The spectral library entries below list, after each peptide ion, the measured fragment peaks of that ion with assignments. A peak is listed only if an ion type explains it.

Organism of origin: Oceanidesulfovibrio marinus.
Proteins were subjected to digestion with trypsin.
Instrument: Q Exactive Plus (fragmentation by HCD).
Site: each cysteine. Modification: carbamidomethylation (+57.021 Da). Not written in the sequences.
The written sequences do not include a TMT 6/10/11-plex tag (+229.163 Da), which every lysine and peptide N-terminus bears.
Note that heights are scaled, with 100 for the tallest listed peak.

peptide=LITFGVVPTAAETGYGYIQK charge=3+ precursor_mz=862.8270
120.081 ... 3 <Imm-F>
136.076 ... 25 <Imm-Y>
143.081 ... 3 <internal-AA>
171.113 ... 5 <internal-PT-CO>
181.097 ... 16 <internal-PT-H2O>
193.097 ... 3 <internal-GY-CO>
199.107 ... 10 <internal-PT>
221.092 ... 3 <internal-GY>
230.170 ... 23 <tag ion>
252.134 ... 23 <internal-PTA-H2O>
270.144 ... 14 <internal-PTA>
341.181 ... 20 <internal-PTAA>
343.253 ... 6 <b1>
376.275 ... 56 <y1>
456.337 ... 9 <b2>
470.224 ... 19 <internal-PTAAE>
487.307 ... 9 <y2-NH3>
504.334 ... 50 <y2>
557.386 ... 6 <b3>
571.270 ... 4 <internal-PTAAET>
617.418 ... 36 <y3>
704.454 ... 6 <b4>
761.475 ... 26 <b5>
780.481 ... 16 <y4>
805.425 ... 3 <y13-H2O^2>
832.548 ... 6 <a6>
837.502 ... 39 <y5>
860.543 ... 55 <b6>
959.612 ... 100 <b7>
1000.566 ... 14 <y6>
1057.586 ... 20 <y7>
1158.627 ... 10 <y8>
1287.678 ... 6 <y9>
1358.715 ... 4 <y10>
Est. probability: 99%

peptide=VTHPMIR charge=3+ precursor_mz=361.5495
110.071 ... 74 <Imm-H>
112.087 ... 4 <Imm-R-NH3>
158.092 ... 6 <y1-NH3>
175.119 ... 27 <y1>
201.105 ... 10 <internal-PM-CO>
229.100 ... 9 <internal-PM>
230.170 ... 100 <tag ion>
258.651 ... 57 <y4^2>
271.176 ... 5 <y2-NH3>
284.176 ... 6 <b3^2>
288.202 ... 20 <y2>
301.243 ... 8 <a1>
329.238 ... 22 <b1>
402.290 ... 4 <a2>
412.275 ... 11 <b2-H2O>
419.242 ... 39 <y3>
430.285 ... 48 <b2>
499.266 ... 5 <y4-NH3>
516.295 ... 51 <y4>
539.349 ... 13 <a3>
549.334 ... 3 <b3-H2O>
567.345 ... 14 <b3>
Est. probability: 99%

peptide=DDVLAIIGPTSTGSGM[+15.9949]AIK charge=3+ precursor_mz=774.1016
104.053 ... 14 <Imm-M>
230.170 ... 27 <tag ion>
256.129 ... 12 <internal-GPT>
376.275 ... 100 <y1>
489.359 ... 39 <y2>
559.291 ... 10 <b3>
560.397 ... 22 <y3>
647.848 ... 13 <y11^2>
672.376 ... 17 <b4>
700.456 ... 8 <y5-CH4SO>
743.414 ... 73 <b5>
764.454 ... 11 <y5>
844.508 ... 12 <y7-CH4SO>
856.498 ... 63 <b6>
908.508 ... 14 <y7>
969.582 ... 39 <b7>
1026.604 ... 26 <b8>
Est. probability: 99%

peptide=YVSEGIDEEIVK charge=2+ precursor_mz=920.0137
230.170 ... 88 <tag ion>
365.238 ... 18 <a1>
376.275 ... 100 <y1>
393.233 ... 73 <b1>
464.306 ... 12 <a2>
475.343 ... 40 <y2>
492.301 ... 59 <b2>
579.333 ... 19 <b3>
588.427 ... 26 <y3>
680.380 ... 6 <a4>
708.376 ... 32 <b4>
717.470 ... 16 <y4>
765.397 ... 15 <b5>
846.513 ... 38 <y5>
878.481 ... 17 <b6>
911.006 ... 25 <prec-H2O^2>
961.538 ... 20 <y6>
993.507 ... 37 <b7>
1074.621 ... 5 <y7>
1122.547 ... 10 <b8>
1131.645 ... 21 <y8>
1251.591 ... 18 <b9>
1260.687 ... 6 <y9>
1347.718 ... 26 <y10>
1364.675 ... 14 <b10>
1446.787 ... 15 <y11>
1463.746 ... 14 <b11>
Est. probability: 99%